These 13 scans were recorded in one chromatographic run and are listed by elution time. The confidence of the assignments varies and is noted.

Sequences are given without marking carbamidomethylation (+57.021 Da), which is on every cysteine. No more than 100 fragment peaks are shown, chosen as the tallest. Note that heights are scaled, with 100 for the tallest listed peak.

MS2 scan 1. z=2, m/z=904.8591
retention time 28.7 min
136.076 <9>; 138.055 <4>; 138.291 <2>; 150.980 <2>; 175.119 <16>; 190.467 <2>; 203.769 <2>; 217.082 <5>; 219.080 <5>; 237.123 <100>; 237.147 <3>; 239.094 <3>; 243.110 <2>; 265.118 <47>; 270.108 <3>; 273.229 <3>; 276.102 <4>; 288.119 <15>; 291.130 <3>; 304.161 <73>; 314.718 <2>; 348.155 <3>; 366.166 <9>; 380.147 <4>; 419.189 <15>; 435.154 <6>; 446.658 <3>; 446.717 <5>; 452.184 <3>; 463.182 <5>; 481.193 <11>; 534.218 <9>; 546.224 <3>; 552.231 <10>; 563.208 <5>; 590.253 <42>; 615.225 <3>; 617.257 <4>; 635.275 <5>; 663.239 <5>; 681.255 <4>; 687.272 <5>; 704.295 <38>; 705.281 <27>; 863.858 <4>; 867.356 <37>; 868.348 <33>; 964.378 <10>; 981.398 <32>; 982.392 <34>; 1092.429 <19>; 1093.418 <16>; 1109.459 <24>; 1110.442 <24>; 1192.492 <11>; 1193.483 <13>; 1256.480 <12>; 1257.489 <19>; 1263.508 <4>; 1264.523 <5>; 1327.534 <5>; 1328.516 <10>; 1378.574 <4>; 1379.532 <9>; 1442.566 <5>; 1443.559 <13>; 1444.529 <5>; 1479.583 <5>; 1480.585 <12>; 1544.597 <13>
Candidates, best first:
1. TYTDAM(ox)QNYN(deam)GNDER - 50%
2. TYTDAM(ox)QN(deam)YNGNDER - 35%
3. TYTDAM(ox)Q(deam)NYNGNDER - 15%
These differ only in where the modification sits.
Interpreted peaks (best match): 237.123 = a2, 304.161 = y2, 265.118 = b2, 590.253 = y5, 982.392 = y8, 868.348 = y7, 705.281 = y6, 1110.442 = y9, 1092.429 = y9-H2O, 1257.489 = y10, 175.119 = y1, 1093.418 = y9-NH3, 419.189 = y3, 288.119 = internal TDA, 1544.597 = y13, 1193.483 = y10-CH4SO, 1443.559 = y12, 481.193 = b4, 552.231 = b5, 964.378 = y8-H2O, 1328.516 = y11, 534.218 = b5-H2O, 136.076 = immonium Y, 366.166 = b3, 435.154 = internal TDAM(ox), 217.082 = internal TD, 1264.523 = y11-CH4SO, 463.182 = b4-H2O, 687.272 = y6-H2O, 219.080 = internal AM(ox), 276.102 = internal M(ox)Q, 380.147 = internal YTD, 681.255 = b6-H2O, 348.155 = b3-H2O, 270.108 = internal TDA-H2O, 243.110 = internal QN

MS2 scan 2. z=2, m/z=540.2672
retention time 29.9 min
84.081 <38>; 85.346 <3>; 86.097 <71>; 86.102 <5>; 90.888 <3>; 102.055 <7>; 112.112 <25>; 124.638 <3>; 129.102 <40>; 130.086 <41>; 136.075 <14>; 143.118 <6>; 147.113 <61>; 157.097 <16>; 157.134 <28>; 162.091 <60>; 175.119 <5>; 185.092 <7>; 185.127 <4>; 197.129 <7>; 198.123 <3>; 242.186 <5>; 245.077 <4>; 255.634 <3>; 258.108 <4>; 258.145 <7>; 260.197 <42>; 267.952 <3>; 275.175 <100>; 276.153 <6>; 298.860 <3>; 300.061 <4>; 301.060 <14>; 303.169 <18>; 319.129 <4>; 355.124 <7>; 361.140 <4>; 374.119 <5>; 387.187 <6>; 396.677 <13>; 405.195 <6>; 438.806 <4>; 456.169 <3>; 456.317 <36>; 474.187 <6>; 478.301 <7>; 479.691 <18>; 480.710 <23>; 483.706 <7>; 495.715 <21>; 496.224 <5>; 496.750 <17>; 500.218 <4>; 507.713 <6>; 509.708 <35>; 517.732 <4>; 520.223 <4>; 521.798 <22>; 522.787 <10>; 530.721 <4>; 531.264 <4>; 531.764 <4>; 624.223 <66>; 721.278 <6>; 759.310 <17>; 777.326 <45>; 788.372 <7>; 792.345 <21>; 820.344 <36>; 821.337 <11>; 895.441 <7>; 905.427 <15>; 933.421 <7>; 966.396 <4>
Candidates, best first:
1. SPSQSDPVLK + a sodium ion in place of a proton (+21.982 Da) (site open) - 90%
Interpreted peaks: 86.097 = immonium L/I, 624.223 = b6, 147.113 = y1, 260.197 = y2, 130.086 = y1-NH3, 129.102 = y1-H2O, 84.081 = immonium K-NH3, 820.344 = b8, 456.317 = y4, 792.345 = a8, 496.750 = y9^2, 157.097 = a2, 905.427 = a9, 895.441 = y8, 185.092 = b2, 933.421 = b9, 721.278 = b7, 242.186 = y2-H2O, 531.764 = precursor-H2O^2 13C, 531.264 = precursor-H2O^2

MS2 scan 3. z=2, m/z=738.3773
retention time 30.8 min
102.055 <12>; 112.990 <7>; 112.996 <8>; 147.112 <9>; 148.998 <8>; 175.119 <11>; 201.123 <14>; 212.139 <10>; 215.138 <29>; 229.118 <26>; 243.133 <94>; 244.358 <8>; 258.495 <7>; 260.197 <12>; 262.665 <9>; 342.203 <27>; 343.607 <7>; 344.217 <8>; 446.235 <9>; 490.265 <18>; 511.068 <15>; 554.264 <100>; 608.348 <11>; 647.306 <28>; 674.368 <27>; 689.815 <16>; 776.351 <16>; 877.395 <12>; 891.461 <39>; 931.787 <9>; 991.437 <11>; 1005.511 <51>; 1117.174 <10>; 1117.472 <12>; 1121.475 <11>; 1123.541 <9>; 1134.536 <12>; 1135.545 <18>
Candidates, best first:
1. LEVEGGPGEQAQQK(+6) - 80%
2. none of these - 20%
Interpreted peaks: 243.133 = b2, 1005.511 = y10, 891.461 = y8, 215.138 = a2, 342.203 = b3, 102.055 = immonium E, 1134.536 = y11, 608.348 = y5, 446.235 = y8^2

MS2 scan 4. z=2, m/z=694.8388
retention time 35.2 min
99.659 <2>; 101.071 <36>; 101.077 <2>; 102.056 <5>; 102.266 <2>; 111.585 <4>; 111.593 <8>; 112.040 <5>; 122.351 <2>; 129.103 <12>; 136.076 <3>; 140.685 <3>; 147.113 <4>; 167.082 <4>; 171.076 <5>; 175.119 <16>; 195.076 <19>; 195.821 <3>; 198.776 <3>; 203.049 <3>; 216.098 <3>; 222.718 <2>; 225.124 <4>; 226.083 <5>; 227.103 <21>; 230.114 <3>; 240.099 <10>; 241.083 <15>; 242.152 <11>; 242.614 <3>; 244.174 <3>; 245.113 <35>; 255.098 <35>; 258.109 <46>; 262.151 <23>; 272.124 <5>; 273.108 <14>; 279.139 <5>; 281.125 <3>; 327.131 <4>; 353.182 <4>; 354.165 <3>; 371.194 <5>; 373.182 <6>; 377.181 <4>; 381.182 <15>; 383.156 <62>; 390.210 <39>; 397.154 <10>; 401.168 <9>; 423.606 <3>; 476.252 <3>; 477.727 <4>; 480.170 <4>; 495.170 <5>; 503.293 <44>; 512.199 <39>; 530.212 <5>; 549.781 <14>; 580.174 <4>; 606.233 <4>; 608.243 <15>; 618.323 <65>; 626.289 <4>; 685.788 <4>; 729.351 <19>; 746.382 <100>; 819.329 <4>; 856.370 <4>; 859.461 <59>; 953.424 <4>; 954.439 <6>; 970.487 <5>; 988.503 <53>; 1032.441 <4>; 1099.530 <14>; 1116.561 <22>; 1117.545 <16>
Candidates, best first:
1. EE(me)QELQDIQSR - 50%
2. E(me)EQELQDIQSR - 40%
These differ only in where the modification sits.
Interpreted peaks (best match): 746.382 = y6, 618.323 = y5, 383.156 = b3-H2O, 859.461 = y7, 988.503 = y8, 258.109 = internal QE, 503.293 = y4, 512.199 = b4-H2O, 390.210 = y3, 101.071 = immonium Q, 245.113 = a2, 255.098 = b2-H2O, 262.151 = y2, 1116.561 = y9, 729.351 = y6-NH3, 175.119 = y1, 1099.530 = y9-NH3, 549.781 = y9-H2O^2, 273.108 = b2, 242.152 = internal LQ, 240.099 = internal QE-H2O, 401.168 = b3, 373.182 = y3-NH3, 371.194 = internal QEL, 970.487 = y8-H2O, 272.124 = internal E(me)Q, 530.212 = b4, 102.056 = a1, 353.182 = internal QEL-H2O, 230.114 = internal QE-CO, 216.098 = internal QS

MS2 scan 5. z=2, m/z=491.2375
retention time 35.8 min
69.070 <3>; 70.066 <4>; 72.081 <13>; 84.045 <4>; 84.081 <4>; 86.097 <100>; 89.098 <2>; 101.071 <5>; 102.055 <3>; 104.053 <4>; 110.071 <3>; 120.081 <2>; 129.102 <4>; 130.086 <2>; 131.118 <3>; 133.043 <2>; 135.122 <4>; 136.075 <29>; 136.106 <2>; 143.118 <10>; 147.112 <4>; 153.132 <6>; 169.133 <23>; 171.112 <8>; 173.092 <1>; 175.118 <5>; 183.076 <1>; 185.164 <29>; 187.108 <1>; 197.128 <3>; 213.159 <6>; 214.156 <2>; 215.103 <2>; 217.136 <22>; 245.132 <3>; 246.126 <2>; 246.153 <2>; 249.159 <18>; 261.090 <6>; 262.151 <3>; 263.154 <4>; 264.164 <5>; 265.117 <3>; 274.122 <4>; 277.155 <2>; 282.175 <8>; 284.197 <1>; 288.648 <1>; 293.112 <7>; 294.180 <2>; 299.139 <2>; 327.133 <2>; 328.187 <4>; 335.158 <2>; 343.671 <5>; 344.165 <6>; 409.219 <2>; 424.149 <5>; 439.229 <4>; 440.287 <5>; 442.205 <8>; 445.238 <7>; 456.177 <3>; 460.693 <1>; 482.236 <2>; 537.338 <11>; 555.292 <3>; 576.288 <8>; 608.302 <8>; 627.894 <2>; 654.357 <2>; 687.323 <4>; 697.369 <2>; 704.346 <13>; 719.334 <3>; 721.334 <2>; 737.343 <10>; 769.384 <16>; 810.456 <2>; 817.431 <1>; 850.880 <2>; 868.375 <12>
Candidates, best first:
1. IMEYYEK(+6) - 95%
Interpreted peaks: 86.097 = immonium L/I, 136.075 = immonium Y, 217.136 = a2, 737.343 = y5, 282.175 = y2, 608.302 = y4, 445.238 = y3, 153.132 = y1, 264.164 = y2-H2O, 84.045 = immonium E-H2O, 135.122 = y1-H2O, 104.053 = immonium M, 245.132 = b2, 456.177 = internal EYY, 719.334 = y5-H2O, 102.055 = immonium E, 482.236 = precursor-H2O^2, 136.106 = y1-NH3

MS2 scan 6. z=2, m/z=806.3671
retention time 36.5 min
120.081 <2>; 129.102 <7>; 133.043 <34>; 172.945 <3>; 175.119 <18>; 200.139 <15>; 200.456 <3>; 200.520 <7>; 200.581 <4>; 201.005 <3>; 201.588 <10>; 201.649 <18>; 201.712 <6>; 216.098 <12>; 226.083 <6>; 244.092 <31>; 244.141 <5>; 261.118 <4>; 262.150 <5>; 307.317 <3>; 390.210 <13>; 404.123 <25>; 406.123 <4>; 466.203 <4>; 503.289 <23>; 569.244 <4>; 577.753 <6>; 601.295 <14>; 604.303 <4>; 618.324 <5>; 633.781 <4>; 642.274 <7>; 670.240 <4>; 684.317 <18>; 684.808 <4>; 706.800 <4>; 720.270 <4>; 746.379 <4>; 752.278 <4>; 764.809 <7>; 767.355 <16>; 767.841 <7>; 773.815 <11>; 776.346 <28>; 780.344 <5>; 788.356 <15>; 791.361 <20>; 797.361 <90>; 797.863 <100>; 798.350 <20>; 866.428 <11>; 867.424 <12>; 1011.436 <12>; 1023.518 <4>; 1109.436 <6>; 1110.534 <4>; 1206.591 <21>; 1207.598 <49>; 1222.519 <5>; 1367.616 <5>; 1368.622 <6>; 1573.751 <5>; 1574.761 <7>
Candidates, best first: no reliable match

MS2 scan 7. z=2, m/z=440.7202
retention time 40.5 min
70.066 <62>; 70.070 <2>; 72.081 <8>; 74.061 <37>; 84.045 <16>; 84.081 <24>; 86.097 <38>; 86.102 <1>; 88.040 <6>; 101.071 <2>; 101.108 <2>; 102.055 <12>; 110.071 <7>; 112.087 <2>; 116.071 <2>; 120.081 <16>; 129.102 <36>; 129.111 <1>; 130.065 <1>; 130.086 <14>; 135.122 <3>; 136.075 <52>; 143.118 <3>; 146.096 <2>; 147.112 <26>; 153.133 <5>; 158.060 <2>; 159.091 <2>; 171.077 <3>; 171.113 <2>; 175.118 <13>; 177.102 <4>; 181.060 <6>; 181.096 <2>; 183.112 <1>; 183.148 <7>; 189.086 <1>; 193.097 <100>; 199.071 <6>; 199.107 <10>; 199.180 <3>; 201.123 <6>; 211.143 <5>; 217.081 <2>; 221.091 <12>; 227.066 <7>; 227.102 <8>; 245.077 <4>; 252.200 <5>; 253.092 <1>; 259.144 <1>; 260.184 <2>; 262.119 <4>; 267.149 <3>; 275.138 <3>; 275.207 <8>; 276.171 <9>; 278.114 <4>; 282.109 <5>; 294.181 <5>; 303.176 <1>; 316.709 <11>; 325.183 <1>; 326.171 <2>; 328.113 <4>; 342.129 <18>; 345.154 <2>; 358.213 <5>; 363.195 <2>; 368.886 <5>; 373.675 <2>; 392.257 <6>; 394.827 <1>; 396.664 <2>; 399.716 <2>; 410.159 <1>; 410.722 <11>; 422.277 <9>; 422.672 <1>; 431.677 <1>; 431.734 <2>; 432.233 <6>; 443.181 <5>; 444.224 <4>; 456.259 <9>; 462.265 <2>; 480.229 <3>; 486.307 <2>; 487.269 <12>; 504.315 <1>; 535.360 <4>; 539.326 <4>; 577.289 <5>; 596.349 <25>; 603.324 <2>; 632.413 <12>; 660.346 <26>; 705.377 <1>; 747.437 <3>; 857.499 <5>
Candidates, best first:
1. GYGFGM(ox)VK(+6) - 45%
2. none of these - 55%
Interpreted peaks: 193.097 = a2, 136.075 = immonium Y, 660.346 = y6, 596.349 = y6-CH4SO, 120.081 = immonium F, 221.091 = b2, 456.259 = y4, 72.081 = immonium V, 392.257 = y4-CH4SO, 252.200 = y2, 153.133 = y1, 262.119 = internal GFG, 539.326 = y5-CH4SO, 278.114 = b3, 135.122 = y1-H2O, 603.324 = y5

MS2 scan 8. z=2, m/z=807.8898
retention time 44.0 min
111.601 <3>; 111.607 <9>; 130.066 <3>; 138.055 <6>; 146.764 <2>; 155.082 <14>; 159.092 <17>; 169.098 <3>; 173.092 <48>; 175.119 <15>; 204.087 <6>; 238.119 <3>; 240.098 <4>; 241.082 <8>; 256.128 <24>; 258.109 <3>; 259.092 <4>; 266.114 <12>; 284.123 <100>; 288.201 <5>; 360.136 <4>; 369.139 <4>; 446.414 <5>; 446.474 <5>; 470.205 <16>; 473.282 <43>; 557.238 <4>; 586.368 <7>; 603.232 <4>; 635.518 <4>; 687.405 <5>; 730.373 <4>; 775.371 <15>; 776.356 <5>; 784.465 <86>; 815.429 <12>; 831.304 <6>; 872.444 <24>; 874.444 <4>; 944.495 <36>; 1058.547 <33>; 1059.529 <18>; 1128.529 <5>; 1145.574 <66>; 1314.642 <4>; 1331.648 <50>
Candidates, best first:
1. (+26)-EQWSNCPTIGQIR - 85%
2. none of these - 15%
Interpreted peaks: 284.123 = b2, 784.465 = y7, 1145.574 = y10, 1331.648 = y11, 473.282 = y4, 944.495 = y8, 1058.547 = y9, 256.128 = a2, 159.092 = immonium W, 470.205 = b3, 175.119 = y1, 266.114 = b2-H2O, 586.368 = y5, 831.304 = b6, 288.201 = y2, 687.405 = y6, 1128.529 = y10-NH3, 1314.642 = y11-NH3, 730.373 = y12^2, 557.238 = b4

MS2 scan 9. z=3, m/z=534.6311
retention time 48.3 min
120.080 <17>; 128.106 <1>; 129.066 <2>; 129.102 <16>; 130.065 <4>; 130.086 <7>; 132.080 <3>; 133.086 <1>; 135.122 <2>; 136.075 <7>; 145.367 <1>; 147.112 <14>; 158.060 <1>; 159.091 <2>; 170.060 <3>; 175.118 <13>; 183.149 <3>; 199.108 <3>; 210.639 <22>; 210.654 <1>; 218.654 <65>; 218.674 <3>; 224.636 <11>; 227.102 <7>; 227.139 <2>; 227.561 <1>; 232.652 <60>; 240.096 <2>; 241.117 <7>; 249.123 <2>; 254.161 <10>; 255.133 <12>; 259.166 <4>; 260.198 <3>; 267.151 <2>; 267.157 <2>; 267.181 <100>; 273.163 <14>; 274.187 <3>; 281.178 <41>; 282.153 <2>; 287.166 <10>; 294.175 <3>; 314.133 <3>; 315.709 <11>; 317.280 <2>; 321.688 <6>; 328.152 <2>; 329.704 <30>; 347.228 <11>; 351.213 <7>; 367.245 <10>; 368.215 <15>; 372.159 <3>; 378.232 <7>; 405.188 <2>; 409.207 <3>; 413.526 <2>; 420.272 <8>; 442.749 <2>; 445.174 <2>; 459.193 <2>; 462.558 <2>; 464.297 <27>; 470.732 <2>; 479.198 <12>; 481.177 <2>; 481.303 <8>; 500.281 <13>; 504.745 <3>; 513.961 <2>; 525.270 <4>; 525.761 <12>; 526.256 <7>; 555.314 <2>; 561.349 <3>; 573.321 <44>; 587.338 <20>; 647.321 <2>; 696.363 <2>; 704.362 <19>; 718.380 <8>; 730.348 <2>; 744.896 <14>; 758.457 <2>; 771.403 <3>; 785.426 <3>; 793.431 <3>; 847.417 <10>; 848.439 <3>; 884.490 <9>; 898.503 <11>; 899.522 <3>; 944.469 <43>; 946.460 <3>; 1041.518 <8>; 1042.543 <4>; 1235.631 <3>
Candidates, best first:
1. LPRPPPPE(me)MPESLK - 75%
2. none of these - 25%
Interpreted peaks: 232.652 = b4^2, 573.321 = y5, 944.469 = y8, 281.178 = b5^2, 329.704 = b6^2, 464.297 = b4, 704.362 = y6, 129.102 = y1-H2O, 744.896 = y13^2, 147.112 = y1, 175.118 = b3-H2O^2, 898.503 = b8, 347.228 = y3, 254.161 = internal PR, 367.245 = b3, 287.166 = y5^2, 847.417 = y7, 1041.518 = y9, 378.232 = b7^2, 227.102 = internal PE, 241.117 = internal PE(me), 351.213 = internal PRP, 130.086 = y1-NH3, 314.133 = internal PES, 1235.631 = y11, 260.198 = y2, 372.159 = internal PE(me)M, 199.108 = internal PE-CO, 183.149 = a2, 561.349 = b5, 555.314 = y5-H2O, 696.363 = y12^2, 445.174 = internal MPES

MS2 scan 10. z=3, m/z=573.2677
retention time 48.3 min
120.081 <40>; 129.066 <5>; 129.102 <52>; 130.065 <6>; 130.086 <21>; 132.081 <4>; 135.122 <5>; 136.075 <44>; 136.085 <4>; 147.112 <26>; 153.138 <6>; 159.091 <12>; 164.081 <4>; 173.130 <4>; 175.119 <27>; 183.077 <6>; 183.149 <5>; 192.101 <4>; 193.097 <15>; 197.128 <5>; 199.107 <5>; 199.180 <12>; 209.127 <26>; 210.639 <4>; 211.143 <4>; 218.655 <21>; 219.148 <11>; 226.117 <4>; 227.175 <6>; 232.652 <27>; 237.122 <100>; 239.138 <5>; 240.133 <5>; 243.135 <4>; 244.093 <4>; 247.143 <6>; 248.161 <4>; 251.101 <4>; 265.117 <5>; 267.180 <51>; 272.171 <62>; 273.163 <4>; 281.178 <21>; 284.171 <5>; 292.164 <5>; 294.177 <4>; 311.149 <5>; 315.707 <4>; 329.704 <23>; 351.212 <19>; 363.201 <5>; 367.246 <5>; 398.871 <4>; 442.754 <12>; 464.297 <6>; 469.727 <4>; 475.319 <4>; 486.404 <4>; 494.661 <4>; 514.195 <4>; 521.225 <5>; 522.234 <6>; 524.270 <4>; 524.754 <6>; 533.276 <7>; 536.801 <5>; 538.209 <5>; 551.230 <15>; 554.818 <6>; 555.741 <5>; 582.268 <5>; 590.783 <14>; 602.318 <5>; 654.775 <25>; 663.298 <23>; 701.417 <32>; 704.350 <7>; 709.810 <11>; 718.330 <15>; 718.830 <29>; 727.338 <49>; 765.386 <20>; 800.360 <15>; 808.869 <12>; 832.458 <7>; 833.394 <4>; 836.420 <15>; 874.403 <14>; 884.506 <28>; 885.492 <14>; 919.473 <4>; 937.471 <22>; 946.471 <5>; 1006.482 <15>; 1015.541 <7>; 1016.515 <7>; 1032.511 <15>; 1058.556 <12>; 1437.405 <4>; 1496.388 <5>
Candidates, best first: none found

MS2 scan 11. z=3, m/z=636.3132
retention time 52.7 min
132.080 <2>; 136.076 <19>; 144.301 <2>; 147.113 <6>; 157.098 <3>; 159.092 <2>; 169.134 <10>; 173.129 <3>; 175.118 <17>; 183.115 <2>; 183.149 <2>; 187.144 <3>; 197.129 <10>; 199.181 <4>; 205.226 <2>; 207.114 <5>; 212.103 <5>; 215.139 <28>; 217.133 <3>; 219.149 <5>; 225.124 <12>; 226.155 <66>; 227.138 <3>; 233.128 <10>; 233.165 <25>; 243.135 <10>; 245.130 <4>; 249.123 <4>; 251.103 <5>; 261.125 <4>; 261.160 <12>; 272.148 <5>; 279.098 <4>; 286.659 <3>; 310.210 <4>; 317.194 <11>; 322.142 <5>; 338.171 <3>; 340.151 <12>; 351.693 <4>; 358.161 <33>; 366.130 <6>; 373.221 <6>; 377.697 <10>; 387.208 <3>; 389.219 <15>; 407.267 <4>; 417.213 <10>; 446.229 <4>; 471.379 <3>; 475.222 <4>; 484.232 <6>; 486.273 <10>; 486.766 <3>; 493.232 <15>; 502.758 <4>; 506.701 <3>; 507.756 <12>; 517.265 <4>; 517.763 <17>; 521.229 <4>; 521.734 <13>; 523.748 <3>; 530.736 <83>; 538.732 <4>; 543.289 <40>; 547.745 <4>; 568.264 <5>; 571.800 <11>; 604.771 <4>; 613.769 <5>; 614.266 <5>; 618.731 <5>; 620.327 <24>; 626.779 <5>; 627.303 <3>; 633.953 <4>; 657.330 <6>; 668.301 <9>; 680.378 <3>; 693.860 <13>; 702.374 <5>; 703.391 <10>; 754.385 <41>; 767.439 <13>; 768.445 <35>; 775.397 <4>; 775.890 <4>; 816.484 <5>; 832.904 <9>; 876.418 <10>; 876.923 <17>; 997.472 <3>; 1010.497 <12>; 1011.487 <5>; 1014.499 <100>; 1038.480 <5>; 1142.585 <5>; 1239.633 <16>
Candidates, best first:
1. (ac)-LSDYFPKPYPNPEAAR - 85%
2. none of these - 15%
Interpreted peaks: 1014.499 = y9, 226.155 = internal PK, 754.385 = y7, 543.289 = y5, 358.161 = b3, 215.139 = a2, 620.327 = y11^2, 136.076 = immonium Y, 876.923 = y15^2 13C, 175.118 = y1, 1239.633 = y11, 493.232 = a4, 389.219 = internal KPY, 693.860 = y12^2, 225.124 = b2-H2O, 340.151 = b3-H2O, 507.756 = y9^2, 317.194 = y3, 571.800 = y10^2, 377.697 = y7^2, 243.135 = b2, 233.128 = internal PY-CO, 876.418 = y15^2, 486.273 = internal PKPY, 832.904 = y14^2, 668.301 = b5, 657.330 = y6, 366.130 = internal SDY, 373.221 = internal FPK, 1142.585 = y10, 272.148 = y5^2, 212.103 = internal PN, 251.103 = internal DY-CO, 279.098 = internal DY, 517.265 = y13^3, 775.397 = y13^2, 245.130 = internal FP, 446.229 = y4, 521.229 = b4, 261.125 = internal PY, 997.472 = y9-NH3, 217.133 = internal FP-CO

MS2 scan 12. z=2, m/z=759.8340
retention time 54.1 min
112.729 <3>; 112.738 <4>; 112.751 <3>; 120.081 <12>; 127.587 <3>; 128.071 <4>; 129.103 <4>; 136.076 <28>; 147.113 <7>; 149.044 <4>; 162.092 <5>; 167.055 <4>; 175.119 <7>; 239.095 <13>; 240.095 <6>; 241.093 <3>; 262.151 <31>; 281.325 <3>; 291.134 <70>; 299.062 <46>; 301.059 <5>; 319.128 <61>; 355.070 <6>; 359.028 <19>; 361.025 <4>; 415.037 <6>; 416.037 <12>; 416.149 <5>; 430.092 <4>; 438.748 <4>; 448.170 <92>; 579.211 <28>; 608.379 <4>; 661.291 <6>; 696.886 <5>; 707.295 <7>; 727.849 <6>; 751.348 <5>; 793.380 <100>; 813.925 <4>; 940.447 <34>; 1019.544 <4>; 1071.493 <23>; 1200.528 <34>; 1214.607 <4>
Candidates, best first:
1. (+26)-YEEMFPAFTDSR - 90%
Interpreted peaks: 793.380 = y7, 448.170 = b3, 291.134 = a2, 319.128 = b2, 940.447 = y8, 1200.528 = y10, 262.151 = y2, 136.076 = immonium Y, 579.211 = b4, 1071.493 = y9, 120.081 = immonium F, 175.119 = y1, 162.092 = a1

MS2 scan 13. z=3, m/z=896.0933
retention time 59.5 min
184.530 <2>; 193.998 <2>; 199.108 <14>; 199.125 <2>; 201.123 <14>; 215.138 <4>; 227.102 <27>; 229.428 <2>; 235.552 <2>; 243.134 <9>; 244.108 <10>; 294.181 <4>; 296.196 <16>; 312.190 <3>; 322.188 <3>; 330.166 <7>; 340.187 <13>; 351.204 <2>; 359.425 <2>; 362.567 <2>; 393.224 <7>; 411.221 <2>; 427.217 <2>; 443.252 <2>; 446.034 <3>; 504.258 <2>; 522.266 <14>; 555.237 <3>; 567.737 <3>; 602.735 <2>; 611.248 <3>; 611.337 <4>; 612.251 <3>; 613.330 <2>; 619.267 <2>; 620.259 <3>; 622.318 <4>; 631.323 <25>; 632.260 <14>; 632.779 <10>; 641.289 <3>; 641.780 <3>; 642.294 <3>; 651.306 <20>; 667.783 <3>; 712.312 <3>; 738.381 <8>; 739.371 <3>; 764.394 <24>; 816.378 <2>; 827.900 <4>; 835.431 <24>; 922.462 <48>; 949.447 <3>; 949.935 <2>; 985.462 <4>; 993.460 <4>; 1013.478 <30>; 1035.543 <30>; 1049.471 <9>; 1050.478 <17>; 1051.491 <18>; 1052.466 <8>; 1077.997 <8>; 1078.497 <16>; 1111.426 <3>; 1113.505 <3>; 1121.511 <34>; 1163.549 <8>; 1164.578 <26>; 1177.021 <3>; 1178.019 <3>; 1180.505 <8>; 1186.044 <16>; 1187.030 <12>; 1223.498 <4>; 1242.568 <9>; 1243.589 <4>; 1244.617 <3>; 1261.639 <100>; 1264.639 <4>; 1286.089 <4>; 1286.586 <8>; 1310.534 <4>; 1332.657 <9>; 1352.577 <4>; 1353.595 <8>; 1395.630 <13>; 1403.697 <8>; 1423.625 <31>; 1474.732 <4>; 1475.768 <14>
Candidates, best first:
1. LSLESEGANEGATAAPELSALEEAFR + an aluminium ion in place of three protons (+23.958 Da) (site open) - 90%
Interpreted peaks: 1261.639 = y11, 922.462 = y8, 1035.543 = y9, 227.102 = internal PE, 1164.578 = y10, 631.323 = y11^2, 835.431 = y7, 764.394 = y6, 651.306 = y5, 296.196 = b3-H2O, 199.108 = internal PE-CO, 201.123 = b2, 522.266 = y4, 340.187 = internal PEL, 1187.030 = y23^2, 1332.657 = y12, 243.134 = internal LE, 1403.697 = y13, 330.166 = internal SLE, 393.224 = y3, 622.318 = y11-H2O^2, 215.138 = internal LE-CO, 611.337 = internal PELSAL, 1178.019 = y23-H2O^2, 1111.426 = b11, 1113.505 = y22-H2O^2, 322.188 = y2, 1244.617 = y11-NH3, 504.258 = y4-H2O, 443.252 = b4, 411.221 = internal APEL, 427.217 = internal PELS

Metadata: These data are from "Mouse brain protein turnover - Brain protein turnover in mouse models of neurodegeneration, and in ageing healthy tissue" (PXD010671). The material is from Mus musculus. The study combines metabolic labelling of live mice with heavy lysine (K6) and proteomic profiling to measure protein turnover and abundance in brain and spinal cord. Mouse models of neurodegeneration (TgCRND8, App NL-F knockin, SOD1-G93A) at presymptomatic and symptomatic ages are compared with age-matched wild-type mice, and ageing wild-type mice are also compared. Sample details: medium: heavy lysine (13C6-lysine) diet. The protein sample was treated with trypsin for digestion. Fragmentation was carried out by HCD, with Q Exactive as the instrument.